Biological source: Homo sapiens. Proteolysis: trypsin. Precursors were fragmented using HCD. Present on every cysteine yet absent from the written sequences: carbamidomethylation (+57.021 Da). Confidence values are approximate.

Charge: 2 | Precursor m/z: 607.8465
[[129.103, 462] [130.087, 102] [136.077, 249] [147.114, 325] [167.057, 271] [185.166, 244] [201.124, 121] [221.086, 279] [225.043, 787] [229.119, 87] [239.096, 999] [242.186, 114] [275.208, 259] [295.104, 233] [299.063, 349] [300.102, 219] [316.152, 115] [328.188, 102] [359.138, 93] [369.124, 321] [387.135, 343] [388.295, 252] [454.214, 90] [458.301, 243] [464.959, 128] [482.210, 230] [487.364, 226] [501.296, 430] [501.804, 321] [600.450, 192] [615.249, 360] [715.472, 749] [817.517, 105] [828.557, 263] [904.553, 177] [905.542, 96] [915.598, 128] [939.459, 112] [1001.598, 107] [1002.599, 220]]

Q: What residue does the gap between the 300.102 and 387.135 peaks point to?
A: The residue mass of serine (S) is 87.032, which matches the gap of 87.033.

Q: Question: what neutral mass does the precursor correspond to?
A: In daltons, 1213.678, from (m/z − 1.00728) × 2.

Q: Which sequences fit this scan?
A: (-17.03)-QGMSLDIVLKK
Certainty: very high, 99%

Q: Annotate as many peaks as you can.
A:
- 129.103: y(1)-H2O
- 130.087: y(1)-NH3
- 147.114: y(1)
- 201.124: int SL
- 229.119: int LD
- 242.186: int LK
- 275.208: y(2)
- 300.102: b(3)
- 316.152: int SLD
- 328.188: int DIV
- 359.138: a(4)
- 369.124: b(4)-H2O
- 387.135: b(4)
- 388.295: y(3)
- 458.301: y(8) 2+
- 482.210: b(5)-H2O
- 487.364: y(4)
- 600.450: y(5)
- 615.249: b(6)
- 715.472: y(6)
- 828.557: y(7)
- 915.598: y(8)

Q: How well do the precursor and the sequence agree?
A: That is an error of +3.6 ppm, since the calculated m/z is 607.8443.

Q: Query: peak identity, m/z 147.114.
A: At m/z 147.114 the ion is y(1), which denotes the last residue (K), charge 1+.

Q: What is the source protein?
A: PRKCA-binding protein (PICK1, Q9NRD5), residues 110 to 120.